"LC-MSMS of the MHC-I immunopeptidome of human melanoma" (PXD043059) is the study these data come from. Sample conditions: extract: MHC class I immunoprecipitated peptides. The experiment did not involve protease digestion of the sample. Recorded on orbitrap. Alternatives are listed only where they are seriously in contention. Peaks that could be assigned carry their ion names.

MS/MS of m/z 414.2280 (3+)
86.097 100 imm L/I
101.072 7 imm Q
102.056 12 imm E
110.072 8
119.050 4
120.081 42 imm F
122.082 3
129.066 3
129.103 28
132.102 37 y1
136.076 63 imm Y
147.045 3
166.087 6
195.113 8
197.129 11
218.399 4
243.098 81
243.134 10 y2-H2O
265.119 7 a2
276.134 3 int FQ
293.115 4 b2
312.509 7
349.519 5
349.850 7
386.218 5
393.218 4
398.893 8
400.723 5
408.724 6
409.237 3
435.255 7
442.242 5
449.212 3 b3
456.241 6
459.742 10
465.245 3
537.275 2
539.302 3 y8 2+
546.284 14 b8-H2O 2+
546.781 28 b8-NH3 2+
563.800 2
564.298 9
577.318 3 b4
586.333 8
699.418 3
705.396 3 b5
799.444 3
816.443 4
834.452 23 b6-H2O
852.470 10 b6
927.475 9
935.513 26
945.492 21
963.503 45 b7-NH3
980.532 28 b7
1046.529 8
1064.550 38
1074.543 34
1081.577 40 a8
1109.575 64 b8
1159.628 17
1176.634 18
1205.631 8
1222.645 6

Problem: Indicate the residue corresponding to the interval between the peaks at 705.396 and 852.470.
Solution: The gap amounts to 147.074; the matching residue is phenylalanine (F) at residue mass 147.068.

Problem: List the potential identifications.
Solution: YERKKFQEI
Certainty: 99%